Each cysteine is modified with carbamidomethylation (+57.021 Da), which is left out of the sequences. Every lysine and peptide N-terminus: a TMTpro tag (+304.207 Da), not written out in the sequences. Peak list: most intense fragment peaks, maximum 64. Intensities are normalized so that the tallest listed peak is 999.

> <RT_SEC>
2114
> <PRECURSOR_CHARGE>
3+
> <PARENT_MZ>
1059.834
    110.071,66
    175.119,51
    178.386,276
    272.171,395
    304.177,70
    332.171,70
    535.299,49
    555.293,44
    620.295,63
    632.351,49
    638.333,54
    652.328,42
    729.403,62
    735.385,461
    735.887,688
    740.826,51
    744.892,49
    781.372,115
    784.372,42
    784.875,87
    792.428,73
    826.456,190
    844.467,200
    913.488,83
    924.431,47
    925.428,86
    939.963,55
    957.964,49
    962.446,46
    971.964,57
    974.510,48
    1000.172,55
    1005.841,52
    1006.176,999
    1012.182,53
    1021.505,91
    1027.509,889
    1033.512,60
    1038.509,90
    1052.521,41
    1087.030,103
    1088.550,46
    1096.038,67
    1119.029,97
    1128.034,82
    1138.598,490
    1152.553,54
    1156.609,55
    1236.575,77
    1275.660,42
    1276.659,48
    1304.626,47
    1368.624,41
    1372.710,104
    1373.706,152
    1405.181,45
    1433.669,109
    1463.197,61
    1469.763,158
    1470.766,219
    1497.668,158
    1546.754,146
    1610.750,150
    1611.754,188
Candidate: M[Oxidation]EAEGSLNSEELPPHPQSPPPPPS[Phospho]PR (0.98)
Monoisotopic mass: 3176.4810 Da; Intensity explained: 58%; Backbone bonds with an ion: 12 of 25; Protein match: F-box only protein 50 (Nccrp1, G3X9C2); Residues: 14-39; Organism: Mus musculus; Observed mass: 3176.480 Da; Residues whose order the peaks leave open: M1-A3, G5-S6, S9-E10, P13-H15, P16-S18, P19-S24
Fragment assignments: imm H 110.071; y1 175.119; y2 272.171; internal-PPH 332.171; y5-H3PO4 535.299; y6-H3PO4 632.351; y12-H3PO4++ 638.333; b3 652.328; y7-H3PO4 729.403; y14-H3PO4++ 735.385; y14-H3PO4++ isotope 735.887; b4 781.372; y14++ 784.372; y8-H3PO4 826.456; y9-H3PO4 913.488; y8 924.431; b6 925.428; b7-CH4SO 974.510; y19-H3PO4++ 1021.505; b7 1038.509; b8-CH4SO 1088.550; b18-NH3++ 1119.029; y11-H3PO4 1138.598; b8 1152.553; y11 1236.575; y12-H3PO4 1275.660; y12-H3PO4 isotope 1276.659; b10-CH4SO 1304.626; b10 1368.624; y13-H3PO4 1372.710; y13-H3PO4 isotope 1373.706; b11-CH4SO 1433.669; y14-H3PO4 1469.763; y14-H3PO4 isotope 1470.766; b11 1497.668; b12-CH4SO 1546.754; b12 1610.750; b12 isotope 1611.754

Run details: This one is from Mus musculus. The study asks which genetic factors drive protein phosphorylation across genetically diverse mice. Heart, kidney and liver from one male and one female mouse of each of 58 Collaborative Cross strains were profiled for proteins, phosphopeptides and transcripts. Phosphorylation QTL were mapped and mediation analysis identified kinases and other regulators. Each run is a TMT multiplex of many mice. Urea lysis, reduction/alkylation, Lys-C/trypsin digestion, TMT16plex (heart, kidney) or TMT11plex (liver) labelling with pooled reference channel, Fe-NTA phosphopeptide enrichment; nanoLC on Orbitrap Eclipse/Lumos, SPS-MS3, FAIMS. The sample: strain: Collaborative Cross strains (mixed in multiplex); material: kidney; treatment: fasted 6 hours; extract: Fe-NTA phosphopeptide enrichment; multiplexed samples: male and female mice of 58 Collaborative Cross strains plus pooled reference. Protein digestion was performed with trypsin. For these spectra the fragmentation method was HCD.